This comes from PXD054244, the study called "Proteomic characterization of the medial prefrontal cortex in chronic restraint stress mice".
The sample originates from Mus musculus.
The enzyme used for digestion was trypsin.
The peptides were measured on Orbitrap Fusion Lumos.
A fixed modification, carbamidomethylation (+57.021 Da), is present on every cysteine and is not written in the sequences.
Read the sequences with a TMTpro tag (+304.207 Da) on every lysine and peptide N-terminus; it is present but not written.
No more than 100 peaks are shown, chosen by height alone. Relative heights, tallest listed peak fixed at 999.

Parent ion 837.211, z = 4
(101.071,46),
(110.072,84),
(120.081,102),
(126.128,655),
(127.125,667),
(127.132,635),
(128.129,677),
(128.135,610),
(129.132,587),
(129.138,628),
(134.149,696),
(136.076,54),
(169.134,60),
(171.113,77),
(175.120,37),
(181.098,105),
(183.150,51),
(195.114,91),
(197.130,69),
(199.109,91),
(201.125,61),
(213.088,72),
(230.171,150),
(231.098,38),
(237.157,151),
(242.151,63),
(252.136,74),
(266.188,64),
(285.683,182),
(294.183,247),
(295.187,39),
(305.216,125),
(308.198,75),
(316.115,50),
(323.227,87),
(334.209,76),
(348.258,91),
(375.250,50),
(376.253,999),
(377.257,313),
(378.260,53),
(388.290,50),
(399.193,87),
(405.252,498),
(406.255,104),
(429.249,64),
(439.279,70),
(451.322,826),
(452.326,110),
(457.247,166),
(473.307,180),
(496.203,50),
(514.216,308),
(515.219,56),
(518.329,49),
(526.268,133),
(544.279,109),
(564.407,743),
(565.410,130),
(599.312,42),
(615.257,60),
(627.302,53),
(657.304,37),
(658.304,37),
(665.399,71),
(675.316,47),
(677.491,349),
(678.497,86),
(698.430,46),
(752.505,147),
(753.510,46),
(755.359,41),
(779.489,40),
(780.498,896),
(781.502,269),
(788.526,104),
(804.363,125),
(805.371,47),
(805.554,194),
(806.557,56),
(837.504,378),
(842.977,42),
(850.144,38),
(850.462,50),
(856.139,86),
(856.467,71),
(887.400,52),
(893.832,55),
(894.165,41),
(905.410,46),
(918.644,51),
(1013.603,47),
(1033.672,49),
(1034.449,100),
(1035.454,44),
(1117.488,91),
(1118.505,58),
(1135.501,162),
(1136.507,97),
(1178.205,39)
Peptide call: APPPLPPVYSMETETPTAEDIQLLK
Reliability: fairly high
Modifications: only the fixed ones | Formula: C140[13C]14H247N29[15N]4O46S | Calculated monoisotopic mass: 3344.8075 Da | Share of listed intensity explained: 78% | Backbone bonds with an ion: 9 of 24 | Species: Mus musculus | Observed mass: 3344.815 Da | Order not fixed by the main ion series: P3-L5, P6-E19
What each peak is: 101.071 (imm. Q), 126.128 (reporter), 127.125 (reporter), 127.132 (reporter), 128.129 (reporter), 128.135 (reporter), 129.132 (reporter), 129.138 (reporter), 134.149 (reporter), 136.076 (imm. Y), 169.134 (int. PV-CO), 171.113 (int. TP-CO), 181.098 (int. TP-H2O), 195.114 (int. PP), 197.130 (int. PV), 199.109 (int. TP), 213.088 (int. ET-H2O), 231.098 (int. ET), 242.151 (int. IQ), 294.183 (int. PPV), 295.187 (int. PPV isotope), 305.216 (intact tag), 308.198 (int. PPL), 316.115 (int. AED), 348.258 (a_1), 376.253 (b_1), 377.257 (b_1 isotope), 378.260 (b_1 2nd isotope), 405.252 (int. PPPL), 406.255 (int. PPPL isotope), 451.322 (y_1), 452.326 (y_1 isotope), 457.247 (int. PPVY), 473.307 (b_2), 514.216 (int. PTAED), 515.219 (int. PTAED isotope), 544.279 (int. PPVYS), 564.407 (y_2), 565.410 (y_2 isotope), 627.302 (int. PTAEDI), 675.316 (int. PPVYSM), 677.491 (y_3), 678.497 (y_3 isotope), 752.505 (a_5), 753.510 (a_5 isotope), 780.498 (b_5), 781.502 (b_5 isotope), 788.526 (y_4-NH3), 805.554 (y_4), 806.557 (y_4 isotope), 918.644 (y_5), 1033.672 (y_6)